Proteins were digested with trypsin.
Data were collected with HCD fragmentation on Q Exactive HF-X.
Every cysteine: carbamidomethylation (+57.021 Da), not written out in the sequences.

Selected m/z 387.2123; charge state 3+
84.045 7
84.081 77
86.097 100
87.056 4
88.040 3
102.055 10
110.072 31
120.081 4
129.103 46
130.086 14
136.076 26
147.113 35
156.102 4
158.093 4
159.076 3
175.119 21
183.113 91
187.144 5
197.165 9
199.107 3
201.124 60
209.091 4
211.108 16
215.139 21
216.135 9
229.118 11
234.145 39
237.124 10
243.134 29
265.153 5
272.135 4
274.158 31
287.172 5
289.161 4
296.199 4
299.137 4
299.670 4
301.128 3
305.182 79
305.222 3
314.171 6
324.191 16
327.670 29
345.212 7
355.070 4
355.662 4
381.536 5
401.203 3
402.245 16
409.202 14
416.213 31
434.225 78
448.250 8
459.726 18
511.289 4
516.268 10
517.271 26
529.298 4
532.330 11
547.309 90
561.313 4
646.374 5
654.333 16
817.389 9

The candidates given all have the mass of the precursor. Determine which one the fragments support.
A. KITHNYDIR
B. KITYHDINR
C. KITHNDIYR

B; KITYHDINR. The b and y ions that match come to 5 for A, 10 for B and 5 for C.

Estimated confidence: 0.99
Explained peaks: imm L/I = 86.097, imm K-NH3 = 84.081, imm H = 110.072, y5 2+ = 327.670, y4 = 517.271, imm Y = 136.076, y1 = 175.119, y7 2+ = 459.726, y3 = 402.245, y5 = 654.333, y6 2+ = 409.202, y8 2+ = 516.268, y6 = 817.389, precursor-NH3 3+ = 381.536, y2 = 289.161, y1-NH3 = 158.093, y2-NH3 = 272.135, imm N = 87.056, imm D = 88.040